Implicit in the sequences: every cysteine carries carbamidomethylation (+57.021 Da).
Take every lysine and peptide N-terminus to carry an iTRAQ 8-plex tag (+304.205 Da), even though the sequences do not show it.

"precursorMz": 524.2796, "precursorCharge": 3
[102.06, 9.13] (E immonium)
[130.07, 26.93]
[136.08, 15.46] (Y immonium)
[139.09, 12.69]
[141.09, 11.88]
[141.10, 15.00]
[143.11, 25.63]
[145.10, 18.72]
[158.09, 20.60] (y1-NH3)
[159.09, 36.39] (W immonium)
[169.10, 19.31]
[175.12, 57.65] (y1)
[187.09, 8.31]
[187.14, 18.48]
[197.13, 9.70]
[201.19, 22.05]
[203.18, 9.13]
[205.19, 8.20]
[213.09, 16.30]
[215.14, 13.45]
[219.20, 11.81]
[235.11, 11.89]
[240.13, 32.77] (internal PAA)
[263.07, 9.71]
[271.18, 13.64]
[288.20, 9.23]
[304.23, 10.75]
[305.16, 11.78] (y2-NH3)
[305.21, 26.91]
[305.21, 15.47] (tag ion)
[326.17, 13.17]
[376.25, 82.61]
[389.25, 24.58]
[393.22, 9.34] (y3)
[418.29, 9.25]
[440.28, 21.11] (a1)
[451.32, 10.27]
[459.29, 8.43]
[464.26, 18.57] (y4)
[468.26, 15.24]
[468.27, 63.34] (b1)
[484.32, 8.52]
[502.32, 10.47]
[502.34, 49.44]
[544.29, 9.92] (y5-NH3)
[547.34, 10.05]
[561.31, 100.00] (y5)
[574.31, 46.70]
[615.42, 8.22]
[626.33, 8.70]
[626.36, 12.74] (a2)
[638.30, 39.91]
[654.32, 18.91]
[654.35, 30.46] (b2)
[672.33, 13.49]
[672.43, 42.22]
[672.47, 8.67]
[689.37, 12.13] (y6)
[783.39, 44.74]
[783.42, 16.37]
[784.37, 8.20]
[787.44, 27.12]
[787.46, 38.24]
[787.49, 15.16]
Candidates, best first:
- YWEVQPAAFR [almost certain, 99%]
Modified residues: only the fixed ones
Molecular formula: C68[13C]7H107N18[15N]O18
Monoisotopic mass: 1569.8247 Da
Intensity explained: 34%
Cleavages seen: 7 of 9
From protein: Asporin (ASPN, A0ABI7X2L0)
Location: 348-357
Neutral mass: 1569.817 Da

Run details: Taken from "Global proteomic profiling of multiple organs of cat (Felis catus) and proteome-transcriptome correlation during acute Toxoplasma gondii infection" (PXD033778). The biological source of the sample is Felis catus. Cats were orally infected with Toxoplasma gondii PRU cysts or given PBS, and six organs were harvested on day 7 post-infection. iTRAQ 8-plex proteomics compared infected and control cats in each organ. Proteins were cut into peptides with trypsin. For these measurements the instrument was TripleTOF 5600.